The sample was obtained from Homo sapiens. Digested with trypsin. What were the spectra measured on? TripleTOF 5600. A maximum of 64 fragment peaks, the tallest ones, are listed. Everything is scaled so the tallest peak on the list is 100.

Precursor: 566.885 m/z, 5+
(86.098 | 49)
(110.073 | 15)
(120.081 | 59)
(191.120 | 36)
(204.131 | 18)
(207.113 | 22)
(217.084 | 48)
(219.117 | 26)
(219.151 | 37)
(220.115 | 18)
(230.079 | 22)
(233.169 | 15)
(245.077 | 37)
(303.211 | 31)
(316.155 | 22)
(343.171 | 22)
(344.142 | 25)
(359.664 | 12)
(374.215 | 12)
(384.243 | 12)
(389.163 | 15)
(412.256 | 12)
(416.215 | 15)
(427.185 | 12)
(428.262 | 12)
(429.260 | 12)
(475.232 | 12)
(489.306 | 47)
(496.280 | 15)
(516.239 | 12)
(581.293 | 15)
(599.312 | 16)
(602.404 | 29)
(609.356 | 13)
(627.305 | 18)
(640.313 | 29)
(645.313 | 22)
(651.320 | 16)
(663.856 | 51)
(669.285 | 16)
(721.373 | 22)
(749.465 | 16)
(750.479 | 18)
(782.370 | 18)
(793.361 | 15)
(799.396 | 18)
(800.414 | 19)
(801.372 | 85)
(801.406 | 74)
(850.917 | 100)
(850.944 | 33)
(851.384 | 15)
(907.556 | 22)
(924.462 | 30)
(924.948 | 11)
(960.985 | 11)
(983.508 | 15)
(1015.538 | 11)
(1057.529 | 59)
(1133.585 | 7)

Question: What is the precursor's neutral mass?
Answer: Using (m/z − 1.00728) × 5, the mass is 2829.389 Da.

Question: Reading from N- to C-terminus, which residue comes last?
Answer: The residue is arginine (R).

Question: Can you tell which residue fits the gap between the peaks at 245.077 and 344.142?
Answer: The residue mass of valine (V) is 99.068, which matches the gap of 99.065.

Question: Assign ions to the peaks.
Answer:
ion	m/z
immonium L/I	86.098
immonium H	110.073
immonium F	120.081
a2	217.084
internal DN	230.079
b2	245.077
a3	316.155
b3	344.142
y5²⁺	359.664
internal NLLA	412.256
y6²⁺	416.215
y15³⁺	640.313
y10²⁺	663.856
b6-NH3	669.285
y11²⁺	721.373
b7-NH3	782.370
b7	799.396
y12²⁺	801.372
y13²⁺	850.917
y14²⁺	924.462
b9	983.508

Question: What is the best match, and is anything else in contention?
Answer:
  DEVLDNLLAFVC[+57.0215]DIRPEIHENYR	very high